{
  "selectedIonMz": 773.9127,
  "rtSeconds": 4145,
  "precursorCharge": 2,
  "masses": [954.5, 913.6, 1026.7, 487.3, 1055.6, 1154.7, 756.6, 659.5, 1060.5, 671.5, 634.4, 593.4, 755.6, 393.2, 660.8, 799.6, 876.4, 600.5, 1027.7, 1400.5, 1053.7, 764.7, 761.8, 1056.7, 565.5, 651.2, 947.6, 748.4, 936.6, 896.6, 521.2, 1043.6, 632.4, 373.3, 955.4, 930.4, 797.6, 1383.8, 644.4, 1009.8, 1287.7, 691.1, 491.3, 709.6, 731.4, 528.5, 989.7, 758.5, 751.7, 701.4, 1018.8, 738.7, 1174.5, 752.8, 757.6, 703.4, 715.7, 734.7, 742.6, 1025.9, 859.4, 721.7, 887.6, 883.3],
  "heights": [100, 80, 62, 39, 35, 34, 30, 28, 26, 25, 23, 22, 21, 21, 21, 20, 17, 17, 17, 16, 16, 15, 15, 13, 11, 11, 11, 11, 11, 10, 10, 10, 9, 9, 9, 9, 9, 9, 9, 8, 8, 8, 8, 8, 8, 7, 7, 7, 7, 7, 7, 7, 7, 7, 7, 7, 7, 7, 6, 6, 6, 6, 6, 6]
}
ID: NDYQLNQALNLLK
Probability correct: 99%
PTMs: none | Chemical formula: C68H111N19O22 | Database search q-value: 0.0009 | Order not fixed by the main ion series: N1-D2, L12-K13
Peak labels: 373.3: y3 | 393.2: b3 | 487.3: y4 | 521.2: b4 | 600.5: y5 | 634.4: b5 | 659.5: y11^2+ | 671.5: y6 | 731.4: b6-17 | 748.4: b6 | 799.6: y7 | 859.4: b7-17 | 876.4: b7 | 896.6: y8-17 | 913.6: y8 | 930.4: b8-17 | 947.6: b8 | 1026.7: y9 | 1027.7: y9 isotope | 1043.6: b9-17 | 1060.5: b9 | 1154.7: y10 | 1174.5: b10 | 1287.7: b11

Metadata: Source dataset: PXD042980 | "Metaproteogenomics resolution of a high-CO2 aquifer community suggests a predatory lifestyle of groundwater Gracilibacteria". The sample: organism: groundwater microbial community; material: filtered groundwater biomass; setting: high-CO2 cold-water geyser groundwater; extract: SDS protein extract, in-gel tryptic digest. Proteins were cut into peptides with trypsin. Instrument: LTQ Orbitrap Elite; fragmentation: CID. Low-resolution MS/MS; allow 0.5 m/z on fragment masses.